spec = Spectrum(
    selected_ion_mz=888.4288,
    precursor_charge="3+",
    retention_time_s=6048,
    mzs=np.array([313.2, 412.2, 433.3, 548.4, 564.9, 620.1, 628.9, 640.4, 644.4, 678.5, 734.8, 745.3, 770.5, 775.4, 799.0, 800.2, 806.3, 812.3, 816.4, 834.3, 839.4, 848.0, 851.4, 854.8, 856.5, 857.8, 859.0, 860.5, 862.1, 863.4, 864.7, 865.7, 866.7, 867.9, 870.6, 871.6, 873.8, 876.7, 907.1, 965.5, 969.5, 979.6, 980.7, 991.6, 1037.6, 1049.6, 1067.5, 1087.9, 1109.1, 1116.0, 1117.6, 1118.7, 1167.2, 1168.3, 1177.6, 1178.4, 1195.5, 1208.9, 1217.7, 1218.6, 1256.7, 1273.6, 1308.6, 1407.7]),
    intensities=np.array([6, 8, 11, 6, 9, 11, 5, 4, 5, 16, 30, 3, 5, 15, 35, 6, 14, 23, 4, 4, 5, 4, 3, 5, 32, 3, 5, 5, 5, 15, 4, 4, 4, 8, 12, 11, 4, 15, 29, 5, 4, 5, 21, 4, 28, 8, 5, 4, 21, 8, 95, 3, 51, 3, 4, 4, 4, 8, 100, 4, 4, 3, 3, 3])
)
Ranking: {"TQTVC[Carbamidomethyl]NFTDGALVQHQEWDGK[TMT6plex]": "almost certain, 99%"}
Mass error: -0.1 ppm | Bonds covered: 18 of 20 | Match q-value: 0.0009 | Stretches of unproven order: T1-Q2, G20-K21
Interpreted peaks: b3-H2O = 313.2, b4-H2O = 412.2, y2 = 433.3, y3 = 548.4, y7++ = 564.9, y8++ = 628.9, y9++ = 678.5, y10++ = 734.8, y11++ = 770.5, y12++ = 799.0, y19-H2O+++ = 806.3, y19+++ = 812.3, b7-NH3 = 834.3, b7 = 851.4, y13++ = 856.5, y5 = 863.4, y14++ = 907.1, b17++ = 965.5, y15++ = 980.7, y6 = 991.6, y16++ = 1037.6, b9 = 1067.5, b19++ = 1116.0, y17++ = 1117.6, y18++ = 1167.2, b11-H2O = 1177.6, b11-H2O iso1 = 1178.4, b11 = 1195.5, y19-H2O++ = 1208.9, y19++ = 1217.7, y8 = 1256.7, b12 = 1308.6, b13 = 1407.7

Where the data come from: The sample comes from Homo sapiens. Recorded for this sample: run type: fraction series; strain: Jurkat; material: cells; health: T-cell acute lymphoblastic leukemia cell line; time: 4 hours; tmt channels: vehicle (DMSO) x3, ALV1 1 µM, ALV2 1 µM; fraction: 24. enzyme=trypsin. MS2 spectra: CID, acquired on Orbitrap Fusion Lumos. Expect fragment mass errors of up to 0.5 m/z.